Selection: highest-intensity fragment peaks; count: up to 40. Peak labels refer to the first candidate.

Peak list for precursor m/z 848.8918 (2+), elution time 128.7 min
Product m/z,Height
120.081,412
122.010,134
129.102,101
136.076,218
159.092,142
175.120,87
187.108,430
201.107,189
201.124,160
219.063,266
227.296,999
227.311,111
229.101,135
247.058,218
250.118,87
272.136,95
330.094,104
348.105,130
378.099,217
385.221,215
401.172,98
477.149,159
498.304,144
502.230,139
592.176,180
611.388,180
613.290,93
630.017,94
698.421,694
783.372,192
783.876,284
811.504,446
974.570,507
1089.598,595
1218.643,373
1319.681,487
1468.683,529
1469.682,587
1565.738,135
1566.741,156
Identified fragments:
imm Y	136.076
y1	175.120
a2	201.107
internal LS	201.124
internal PC[Methylthio]-CO	219.063
b2	229.101
internal PC[Methylthio]	247.058
y2	272.136
internal PC[Methylthio]T-H2O	330.094
internal PC[Methylthio]T	348.105
b3	378.099
y3	385.221
internal PC[Methylthio]TE	477.149
y4	498.304
internal PC[Methylthio]TED	592.176
y5	611.388
y6	698.421
y13²⁺	783.372
y13²⁺ iso1	783.876
y7	811.504
y8	974.570
y9	1089.598
y10	1218.643
y11	1319.681
y12	1468.683
y12 iso1	1469.682
y13	1565.738
y13 iso1	1566.741
Proposed peptides:
1. MPC[Methylthio]TEDYLSLILN[Ammonia-loss]R	leaning, 75%

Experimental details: This one is from Arabidopsis thaliana. Enzyme used for proteolysis: trypsin. The instrument was Orbitrap Exploris 480, and the fragmentation method was HCD.